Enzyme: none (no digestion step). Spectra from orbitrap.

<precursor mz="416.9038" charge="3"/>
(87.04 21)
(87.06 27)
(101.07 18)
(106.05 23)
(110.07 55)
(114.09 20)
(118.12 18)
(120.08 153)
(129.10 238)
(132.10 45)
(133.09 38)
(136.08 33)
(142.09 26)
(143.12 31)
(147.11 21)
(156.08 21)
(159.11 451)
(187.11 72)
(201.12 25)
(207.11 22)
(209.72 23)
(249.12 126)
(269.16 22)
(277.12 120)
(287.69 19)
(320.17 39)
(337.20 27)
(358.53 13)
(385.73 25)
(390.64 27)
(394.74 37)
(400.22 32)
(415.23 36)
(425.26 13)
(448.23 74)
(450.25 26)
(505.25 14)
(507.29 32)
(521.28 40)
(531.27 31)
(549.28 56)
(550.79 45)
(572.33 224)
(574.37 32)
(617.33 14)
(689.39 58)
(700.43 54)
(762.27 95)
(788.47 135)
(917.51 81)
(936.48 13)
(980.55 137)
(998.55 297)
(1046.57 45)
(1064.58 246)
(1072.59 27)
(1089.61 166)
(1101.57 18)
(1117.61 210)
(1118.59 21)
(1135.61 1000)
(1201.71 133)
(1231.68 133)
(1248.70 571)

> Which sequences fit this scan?
RYQTKFRHL
Est. probability: 99%
Could also be: nothing close

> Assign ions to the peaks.
Q immonium 101.07, H immonium 110.07, y1-H2O 114.09, F immonium 120.08, y1 132.10, Y immonium 136.08, y2 269.16, b2 320.17, y3 425.26, b3 448.23, a4 521.28, b4-H2O 531.27, b4 549.28, b8-NH3^2 550.79, y4 572.33, y5 700.43, b7 980.55, a8 1089.61, b8 1117.61, parent 1248.70
Likely co-fragmented peptide: SVFEVDGKKNK, charge 3, m/z 417.56; its peaks: y1 147.11, b2 187.11, y5 574.37, y6 689.39, y7 788.47, y8 917.51, y9 1064.58